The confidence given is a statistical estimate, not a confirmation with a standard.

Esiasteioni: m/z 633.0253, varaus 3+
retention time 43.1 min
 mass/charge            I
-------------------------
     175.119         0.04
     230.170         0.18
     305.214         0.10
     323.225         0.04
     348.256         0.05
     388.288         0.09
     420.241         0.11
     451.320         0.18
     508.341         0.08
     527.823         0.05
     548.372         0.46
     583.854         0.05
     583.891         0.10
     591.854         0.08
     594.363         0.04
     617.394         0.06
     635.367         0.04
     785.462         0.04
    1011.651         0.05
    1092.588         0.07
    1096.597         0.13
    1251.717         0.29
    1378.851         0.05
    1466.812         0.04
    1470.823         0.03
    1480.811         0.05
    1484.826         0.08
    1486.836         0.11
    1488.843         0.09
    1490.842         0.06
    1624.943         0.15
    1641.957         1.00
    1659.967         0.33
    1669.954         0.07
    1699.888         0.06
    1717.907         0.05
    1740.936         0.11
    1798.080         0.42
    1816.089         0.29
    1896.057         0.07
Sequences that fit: {"(+304.21)-DK(+304.21)TTQS(+79.97)PK(+304.21)": "confident, 99%"}
PTMs: a TMTpro tag on the N-terminus, a TMTpro tag on K2, phosphorylation on S6 and a TMTpro tag on K8; Precursor error: +0.1 ppm; Bond coverage: 5 of 7; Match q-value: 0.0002; Source protein: Zinc finger (CCCH type), RNA binding motif and serine/arginine rich 2 (Zrsr2, B1B0E8)
Identified fragments:
305.21 → intact tag
420.24 → b1
451.32 → y1
527.82 → b4^2
548.37 → y2
591.85 → b5^2
617.39 → y3-H3PO4
1251.72 → b6-H3PO4

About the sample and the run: The sample material stems from Mus musculus. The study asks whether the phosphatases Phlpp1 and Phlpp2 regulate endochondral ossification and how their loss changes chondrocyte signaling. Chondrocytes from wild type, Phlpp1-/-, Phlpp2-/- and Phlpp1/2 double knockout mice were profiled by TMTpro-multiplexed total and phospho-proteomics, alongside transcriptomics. Protein digestion was performed with trypsin. Instrument for these spectra: Orbitrap Fusion Lumos.